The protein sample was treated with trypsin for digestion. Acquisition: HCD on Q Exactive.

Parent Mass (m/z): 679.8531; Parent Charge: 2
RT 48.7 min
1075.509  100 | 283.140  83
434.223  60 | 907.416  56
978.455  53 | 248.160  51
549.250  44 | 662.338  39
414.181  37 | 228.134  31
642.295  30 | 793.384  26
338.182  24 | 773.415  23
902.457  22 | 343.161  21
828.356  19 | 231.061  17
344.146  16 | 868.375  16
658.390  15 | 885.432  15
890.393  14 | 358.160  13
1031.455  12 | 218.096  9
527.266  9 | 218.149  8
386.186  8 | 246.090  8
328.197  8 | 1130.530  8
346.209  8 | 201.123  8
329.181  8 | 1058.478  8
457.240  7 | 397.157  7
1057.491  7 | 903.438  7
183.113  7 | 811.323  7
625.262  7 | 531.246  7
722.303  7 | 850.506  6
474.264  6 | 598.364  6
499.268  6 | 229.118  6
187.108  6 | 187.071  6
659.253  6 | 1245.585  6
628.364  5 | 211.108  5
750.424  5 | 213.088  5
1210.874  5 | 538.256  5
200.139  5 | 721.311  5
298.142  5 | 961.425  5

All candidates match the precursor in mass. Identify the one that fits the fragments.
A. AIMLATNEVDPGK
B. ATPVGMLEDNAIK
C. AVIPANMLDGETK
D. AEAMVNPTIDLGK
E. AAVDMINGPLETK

C fits best.

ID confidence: 99%
Peaks accounted for:
y2+ +TK	248.160
y4+ +GE	434.223
y5+ +D	549.250
y6+ +L	662.338
y8+ +NM	907.416
y9+ +A	978.455
y10+ +P	1075.509
y10++	538.256
y5-H2O+	531.246
y8-NH3+	890.393
y9-NH3+	961.425
y10-H2O+	1057.491
y10-NH3+	1058.478
int. GE	187.071
int. LD-CO	201.123
int. NM-CO	218.096
int. LD	229.118
int. NM	246.090
int. PAN	283.140
int. PANM	414.181
int. PANML	527.266
int. PANMLD	642.295